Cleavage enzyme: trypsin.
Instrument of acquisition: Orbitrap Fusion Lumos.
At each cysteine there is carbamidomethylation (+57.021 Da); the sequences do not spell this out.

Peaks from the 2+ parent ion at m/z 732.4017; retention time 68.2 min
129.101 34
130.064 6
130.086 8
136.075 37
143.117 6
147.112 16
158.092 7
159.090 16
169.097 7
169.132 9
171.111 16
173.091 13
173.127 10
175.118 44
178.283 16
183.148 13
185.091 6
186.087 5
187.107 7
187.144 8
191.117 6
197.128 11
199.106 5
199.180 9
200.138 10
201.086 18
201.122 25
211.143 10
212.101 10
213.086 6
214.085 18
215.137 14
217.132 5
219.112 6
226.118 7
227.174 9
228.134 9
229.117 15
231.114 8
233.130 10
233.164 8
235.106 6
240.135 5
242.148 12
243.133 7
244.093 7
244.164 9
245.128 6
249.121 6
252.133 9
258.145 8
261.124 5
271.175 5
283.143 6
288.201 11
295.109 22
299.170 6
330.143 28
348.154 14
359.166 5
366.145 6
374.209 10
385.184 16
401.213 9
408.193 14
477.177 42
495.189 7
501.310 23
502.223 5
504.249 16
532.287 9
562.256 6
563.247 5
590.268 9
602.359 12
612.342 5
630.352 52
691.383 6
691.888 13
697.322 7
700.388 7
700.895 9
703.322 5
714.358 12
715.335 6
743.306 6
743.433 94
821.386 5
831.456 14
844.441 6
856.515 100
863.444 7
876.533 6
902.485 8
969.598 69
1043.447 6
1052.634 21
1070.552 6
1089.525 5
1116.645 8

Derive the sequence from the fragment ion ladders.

Given a precursor m/z of 732.4017 and a charge of 2+, the neutral mass equals 1462.789 Da.

y series, C-terminal residue first, counted from water plus a proton (19.018):
y1 175.118: +156.100 = R
y2 288.201: +113.083 = L/I
y4 501.310: +213.109 = possibly G + R, or N + V
y5 630.352: +129.042 = E
y6 743.433: +113.081 = L/I
y7 856.515: +113.082 = L/I
y8 969.598: +113.083 = L/I
y9 1116.645: +147.047 = M(+15.99)
Taking the last y ion from MH+ leaves 347.15 = a stretch that the mass alone does not identify

Beginning at a proton (1.007), read the b ions from the N-terminus:
b2 201.086: +200.079 = possibly A + E
b3 348.154: +147.068 = F
b4 495.189: +147.035 = M(+15.99)

That gives (200.079 Da)FM[Oxidation]LLLE(213.109 Da)LR; these steps do not settle the rest. Leu and Ile weigh the same, so both are written L.

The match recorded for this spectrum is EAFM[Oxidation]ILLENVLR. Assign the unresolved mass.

200.079: EA, 200.080 by calculation
213.109: NV, 213.111 by calculation
Whole peptide: calculated 1462.785 Da, measured 1462.789.

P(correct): 0.99
Peak assignments: 856.515 (y7+); 743.433 (y6+); 969.598 (y8+); 630.352 (y5+); 175.118 (y1+); 477.177 (b4-H2O+); 330.143 (b3-H2O+); 501.310 (y4+); 295.109 (internal FM[Oxidation]); 1052.634 (y9-CH4SO+); 201.086 (b2+); 215.137 (internal LE-CO); 348.154 (b3+); 408.193 (internal FM[Oxidation]I); 173.091 (a2+); 288.201 (y2+); 233.130 (internal M[Oxidation]I-CO); 374.209 (internal M[Oxidation]IL); 590.268 (b5-H2O+); 199.180 (internal IL-CO); 227.174 (internal IL); 1116.645 (y9+); 243.133 (internal LE); 244.093 (internal EN); 495.189 (b4+); 158.092 (y1-NH3+); 219.112 (internal AF); 191.117 (internal AF-CO); 366.145 (internal AFM[Oxidation]); 261.124 (internal M[Oxidation]I); 271.175 (y2-NH3+); 612.342 (y5-H2O+)